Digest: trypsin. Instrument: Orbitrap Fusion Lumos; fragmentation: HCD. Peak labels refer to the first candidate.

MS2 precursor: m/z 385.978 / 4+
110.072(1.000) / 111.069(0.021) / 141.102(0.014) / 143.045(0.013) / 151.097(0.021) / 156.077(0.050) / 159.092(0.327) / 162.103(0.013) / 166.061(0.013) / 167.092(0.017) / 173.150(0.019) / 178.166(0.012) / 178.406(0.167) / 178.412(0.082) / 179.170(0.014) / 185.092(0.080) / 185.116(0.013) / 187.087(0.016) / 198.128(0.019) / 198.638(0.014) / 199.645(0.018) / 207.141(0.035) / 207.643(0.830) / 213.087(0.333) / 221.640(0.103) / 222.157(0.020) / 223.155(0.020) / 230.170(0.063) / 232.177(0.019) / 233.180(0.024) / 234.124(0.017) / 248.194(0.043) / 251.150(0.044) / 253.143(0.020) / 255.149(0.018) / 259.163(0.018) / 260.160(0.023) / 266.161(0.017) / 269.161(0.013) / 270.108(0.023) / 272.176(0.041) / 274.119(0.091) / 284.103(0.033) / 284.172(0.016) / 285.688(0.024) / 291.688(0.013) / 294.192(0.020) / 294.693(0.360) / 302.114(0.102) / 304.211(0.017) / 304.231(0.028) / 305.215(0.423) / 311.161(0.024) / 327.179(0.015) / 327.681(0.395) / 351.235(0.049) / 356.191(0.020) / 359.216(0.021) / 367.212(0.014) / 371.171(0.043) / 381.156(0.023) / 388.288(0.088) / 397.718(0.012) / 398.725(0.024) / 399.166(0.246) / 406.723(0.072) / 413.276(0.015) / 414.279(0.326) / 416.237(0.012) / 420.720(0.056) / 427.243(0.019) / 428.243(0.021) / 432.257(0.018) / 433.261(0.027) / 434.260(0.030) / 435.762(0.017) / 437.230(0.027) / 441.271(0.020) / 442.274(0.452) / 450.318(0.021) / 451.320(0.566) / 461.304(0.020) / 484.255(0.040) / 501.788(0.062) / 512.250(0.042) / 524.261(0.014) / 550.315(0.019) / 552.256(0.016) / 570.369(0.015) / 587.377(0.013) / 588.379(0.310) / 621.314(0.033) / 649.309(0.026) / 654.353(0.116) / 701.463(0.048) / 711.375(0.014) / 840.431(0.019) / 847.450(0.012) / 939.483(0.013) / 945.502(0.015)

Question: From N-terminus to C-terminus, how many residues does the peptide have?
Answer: 7 residues.

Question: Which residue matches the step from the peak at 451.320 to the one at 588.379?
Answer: The peaks are 137.059 apart, matching histidine (H) with residue mass 137.059.

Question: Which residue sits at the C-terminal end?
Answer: Lysine (K)

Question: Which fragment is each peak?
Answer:
451.320	y1 +K[+304.2071]
588.379	y2 +H
294.693	y2++
701.463	y3 +L
351.235	y3++
501.788	y5++ +DW
550.315	y6++ +P
367.212	y6+++
442.274	b1 +[+304.2071]-H
221.640	b1++
654.353	b3 +PD
327.681	b3++
840.431	b4 +W
420.720	b4++
570.369	y2-H2O
435.762	y4-NH3++
414.279	a1
185.092	PD-CO internal
213.087	PD internal
223.155	LH-CO internal
251.150	LH internal
274.119	DW-CO internal
302.114	DW internal
399.166	PDW internal
437.230	WLH internal
512.250	PDWL internal
552.256	DWLH internal
649.309	PDWLH internal
110.072	H immonium
159.092	W immonium
305.215	cleaved tag

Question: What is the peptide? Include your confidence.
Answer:
1) [+304.2071]-HPDWLHK[+304.2071] [high, 99%]

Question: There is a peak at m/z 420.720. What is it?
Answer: Ion b4++ is the peak at m/z 420.720: the first 4 residues (HPDW), charge 2+.